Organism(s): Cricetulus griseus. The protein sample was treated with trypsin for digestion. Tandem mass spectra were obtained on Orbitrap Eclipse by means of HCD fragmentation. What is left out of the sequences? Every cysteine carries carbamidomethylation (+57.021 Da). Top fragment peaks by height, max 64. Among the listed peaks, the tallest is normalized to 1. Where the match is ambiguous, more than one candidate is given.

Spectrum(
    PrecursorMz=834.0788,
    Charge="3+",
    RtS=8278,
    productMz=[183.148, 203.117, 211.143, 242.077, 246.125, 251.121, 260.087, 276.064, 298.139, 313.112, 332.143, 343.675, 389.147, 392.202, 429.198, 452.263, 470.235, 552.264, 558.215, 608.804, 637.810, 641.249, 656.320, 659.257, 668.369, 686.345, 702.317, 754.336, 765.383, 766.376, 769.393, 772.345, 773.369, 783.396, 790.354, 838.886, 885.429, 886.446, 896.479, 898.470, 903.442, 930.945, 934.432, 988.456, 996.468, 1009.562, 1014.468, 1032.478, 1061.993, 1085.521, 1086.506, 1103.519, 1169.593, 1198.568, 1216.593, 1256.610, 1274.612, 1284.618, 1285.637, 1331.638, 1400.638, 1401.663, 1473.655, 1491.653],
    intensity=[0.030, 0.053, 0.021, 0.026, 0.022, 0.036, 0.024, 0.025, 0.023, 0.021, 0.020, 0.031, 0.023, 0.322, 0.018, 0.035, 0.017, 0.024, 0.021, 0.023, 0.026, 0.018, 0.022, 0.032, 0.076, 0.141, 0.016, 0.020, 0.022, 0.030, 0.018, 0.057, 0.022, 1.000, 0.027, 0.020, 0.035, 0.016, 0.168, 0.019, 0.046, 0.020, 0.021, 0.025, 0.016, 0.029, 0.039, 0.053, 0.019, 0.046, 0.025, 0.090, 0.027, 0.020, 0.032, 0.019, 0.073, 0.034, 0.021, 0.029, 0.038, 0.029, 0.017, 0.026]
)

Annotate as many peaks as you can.
y(3) 332.143
y(6) 686.345
y(6)(2+) 343.675
y(7) 783.396
y(7)(2+) 392.202
y(8) 896.479
y(9) 1009.562
y(10) 1169.593
y(11) 1284.618
b(3) 260.087
b(9) 790.354
b(10) 903.442
b(11) 1032.478
b(12) 1103.519
b(13) 1216.593
b(14) 1331.638
b(15) 1491.653
y(4)-18 470.235
y(7)-18 765.383
y(7)-17 766.376
b(3)-18 242.077
b(4)-18 313.112
b(7)-18 558.215
b(8)-18 659.257
b(9)-18 772.345
b(10)-18 885.429
b(11)-18 1014.468
b(15)-18 1473.655
internal LP-28 183.148
internal LP 211.143
internal DC 276.064
internal LDC 389.147
internal EALD 429.198
internal PPTR 452.263

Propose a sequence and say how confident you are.
DGSASGTTLLEALDCILPPTRPTD - 0.99

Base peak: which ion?
The peak at m/z 783.396 comes from y(7), that is, the last 7 residues (PPTRPTD), charge 1+.

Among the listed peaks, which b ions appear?
b3, b9, b10, b11, b12, b13, b14 and b15.